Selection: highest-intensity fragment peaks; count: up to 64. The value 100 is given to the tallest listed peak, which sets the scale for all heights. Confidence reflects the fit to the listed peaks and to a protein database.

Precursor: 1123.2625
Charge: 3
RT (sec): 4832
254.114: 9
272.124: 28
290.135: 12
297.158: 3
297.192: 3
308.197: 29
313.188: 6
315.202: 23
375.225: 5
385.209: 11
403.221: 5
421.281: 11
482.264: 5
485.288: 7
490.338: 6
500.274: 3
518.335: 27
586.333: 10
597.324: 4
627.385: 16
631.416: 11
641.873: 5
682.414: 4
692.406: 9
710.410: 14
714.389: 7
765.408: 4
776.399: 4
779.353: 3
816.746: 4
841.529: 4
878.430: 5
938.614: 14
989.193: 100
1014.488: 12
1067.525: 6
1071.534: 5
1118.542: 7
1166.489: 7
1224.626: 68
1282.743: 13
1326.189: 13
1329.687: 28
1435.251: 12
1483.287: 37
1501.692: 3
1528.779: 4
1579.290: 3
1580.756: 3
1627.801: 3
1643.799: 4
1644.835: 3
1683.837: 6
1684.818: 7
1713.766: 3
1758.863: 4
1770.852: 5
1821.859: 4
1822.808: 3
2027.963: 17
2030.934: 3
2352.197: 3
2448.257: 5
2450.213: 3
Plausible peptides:
  TSTLPPLPLPPLLPGDDDMDSPKETLPSKPAK (confidence 90%)
Formula: C151H247N35O49S
Monoisotopic mass: 3366.7633 Da
Mass error: +0.7 ppm
Share of listed intensity explained: 59%
Bonds covered: 12 of 31
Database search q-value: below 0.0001
From protein: Cyclin-dependent kinase 12 (Cdk12, Q14AX6)
Position in protein: 620-651
Organism: Mus musculus
Labelled peaks:
272.124: b3-18
290.135: b3
297.192: y3-18
308.197: int(LPP)
313.188: int(SPK)
315.202: y3
375.225: a4
385.209: b4-18
403.221: b4
421.281: int(LPPL)
482.264: b5-18
500.274: b5
518.335: int(PPLPL)
597.324: b6
627.385: y6
631.416: int(PLPPLL)
641.873: y12^2
682.414: a7
692.406: b7-18
710.410: b7
841.529: y8
1014.488: y19^2
1224.626: y23^2
1282.743: y12
1329.687: y25^2
1483.287: y28^2
1758.863: y16
2027.963: y19
2448.257: y23

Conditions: organism=Mus musculus. The sample: material: nuclear extract; extract: GFP-trap immunoprecipitate. Digested with trypsin. MS/MS on Q Exactive HF-X, fragmentation by HCD.